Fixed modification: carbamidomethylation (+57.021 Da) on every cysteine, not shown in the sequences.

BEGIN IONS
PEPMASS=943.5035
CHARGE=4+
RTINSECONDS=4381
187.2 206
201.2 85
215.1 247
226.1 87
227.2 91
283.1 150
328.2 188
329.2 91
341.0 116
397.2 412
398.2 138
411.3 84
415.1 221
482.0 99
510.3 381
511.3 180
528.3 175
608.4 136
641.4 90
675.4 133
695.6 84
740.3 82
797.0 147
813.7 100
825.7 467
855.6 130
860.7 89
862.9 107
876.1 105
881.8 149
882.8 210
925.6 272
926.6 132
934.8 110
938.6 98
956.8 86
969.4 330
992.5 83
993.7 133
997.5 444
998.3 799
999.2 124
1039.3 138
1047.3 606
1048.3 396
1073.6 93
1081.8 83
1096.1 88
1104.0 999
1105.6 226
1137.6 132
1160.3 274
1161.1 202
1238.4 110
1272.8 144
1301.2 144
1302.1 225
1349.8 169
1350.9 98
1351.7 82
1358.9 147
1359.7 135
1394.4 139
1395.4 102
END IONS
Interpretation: DVLSIIDDLADGPQILVGSSLGGWLMLHAAIARPEK
P(correct): 99%
PTMs: none; Molecular formula: C169H276N44O51S; Precursor mass error: -6.0 ppm; Organism: Homo sapiens; Precursor neutral mass: 3769.985 Da; Order not shown by the fragments: D1-V2, D7-L9, P13-Q14, S20-L21, G23-W24, L25-M26, A29-K36
Explained peaks: 187.2 a2 or y3++, 215.1 b2, 328.2 b3, 397.2 b4-H2O, 398.2 b4-H2O 13C, 415.1 b4, 510.3 b5-H2O, 528.3 b5, 641.4 b6, 675.4 y12++, 797.0 y14++, 825.7 y15++, 855.6 y8, 925.6 y17++, 969.4 y18++, 992.5 y9, 997.5 y19++, 1047.3 y20++, 1104.0 y21++, 1105.6 y10, 1160.3 y22++, 1272.8 y24++, 1301.2 y25++, 1349.8 y12, 1350.9 y12 13C, 1358.9 y26++, 1394.4 y27++

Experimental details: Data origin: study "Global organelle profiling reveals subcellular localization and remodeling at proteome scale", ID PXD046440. The study covers Homo sapiens and Human coronavirus OC43. The sample: strain: HEK293; material: cells. The enzyme used for digestion was trypsin. Measured on Orbitrap Fusion Lumos (HCD). Fragment m/z values are accurate only to about 0.5.